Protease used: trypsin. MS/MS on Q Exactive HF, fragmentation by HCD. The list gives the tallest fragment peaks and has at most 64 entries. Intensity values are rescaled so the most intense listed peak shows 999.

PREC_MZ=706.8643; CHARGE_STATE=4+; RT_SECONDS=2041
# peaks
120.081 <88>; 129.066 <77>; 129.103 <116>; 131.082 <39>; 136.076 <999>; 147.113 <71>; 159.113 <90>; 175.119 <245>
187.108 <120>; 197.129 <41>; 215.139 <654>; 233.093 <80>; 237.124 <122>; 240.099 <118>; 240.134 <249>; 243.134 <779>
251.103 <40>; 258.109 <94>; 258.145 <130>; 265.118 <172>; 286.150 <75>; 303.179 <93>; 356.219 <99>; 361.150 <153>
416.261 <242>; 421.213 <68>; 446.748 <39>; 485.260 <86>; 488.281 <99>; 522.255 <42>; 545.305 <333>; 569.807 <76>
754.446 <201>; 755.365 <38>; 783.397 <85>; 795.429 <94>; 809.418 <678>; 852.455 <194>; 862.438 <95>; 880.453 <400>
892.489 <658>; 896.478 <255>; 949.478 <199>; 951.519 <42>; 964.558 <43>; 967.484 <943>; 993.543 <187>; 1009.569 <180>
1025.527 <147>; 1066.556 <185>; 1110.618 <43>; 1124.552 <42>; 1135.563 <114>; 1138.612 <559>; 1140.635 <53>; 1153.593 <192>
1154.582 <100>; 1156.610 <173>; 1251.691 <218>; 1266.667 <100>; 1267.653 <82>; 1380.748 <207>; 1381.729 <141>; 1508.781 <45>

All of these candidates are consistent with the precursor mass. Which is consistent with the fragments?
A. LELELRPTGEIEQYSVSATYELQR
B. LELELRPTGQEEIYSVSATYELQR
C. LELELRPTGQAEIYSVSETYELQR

A, that is, LELELRPTGEIEQYSVSATYELQR.

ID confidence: very high
Annotation: y1 175.12, y2 303.18, y3 416.26, y4 545.31, y6 809.42, y7 880.45, y8 967.48, y9 1066.56, y10 1153.59, b2 243.13, b3 356.22, b4 485.26, b6 754.45, b9 1009.57, b10 1138.61, b10++ 569.81, b11 1251.69, b12 1380.75, b13 1508.78, y2-NH3 286.15, y7-H2O 862.44, y8-H2O 949.48, y10-H2O 1135.56, a2 215.14, a10 1110.62, int. SV-CO 159.11, int. SV 187.11, int. YS-H2O 233.09, int. TY-CO 237.12, int. EQ-H2O 240.10, int. VSA-H2O 240.13, int. YS 251.10, int. EQ 258.11, int. VSA 258.15, int. TY 265.12, Y immonium 136.08